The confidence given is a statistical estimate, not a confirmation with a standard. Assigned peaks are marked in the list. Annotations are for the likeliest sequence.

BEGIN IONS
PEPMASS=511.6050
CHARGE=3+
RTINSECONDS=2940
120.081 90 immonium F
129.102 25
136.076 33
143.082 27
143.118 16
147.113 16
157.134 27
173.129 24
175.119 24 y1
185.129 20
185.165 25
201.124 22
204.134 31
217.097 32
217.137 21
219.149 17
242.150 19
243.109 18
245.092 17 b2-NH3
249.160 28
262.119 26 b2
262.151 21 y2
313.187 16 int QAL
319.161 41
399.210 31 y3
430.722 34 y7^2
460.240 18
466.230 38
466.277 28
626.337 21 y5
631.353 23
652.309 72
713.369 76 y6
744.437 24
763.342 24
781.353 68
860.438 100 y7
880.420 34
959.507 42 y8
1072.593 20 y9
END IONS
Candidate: FNQALVFSNLHSR - high, 99%
Chemical formula: C69H105N21O19
Theoretical neutral mass: 1531.7896 Da
Bond coverage: 9 of 12
Source protein: Probable ATP-dependent RNA helicase DDX20 (DDX20, Q9UHI6)

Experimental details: organism=Homo sapiens. Conditions of this sample: clinical group: histologically normal; time: adult; material: CD4+ T cells; extract: basic reversed-phase peptide fractionation; method: basic reversed-phase fractionation, LTQ Orbitrap Elite; fraction: 02. Fragment ions were generated by HCD.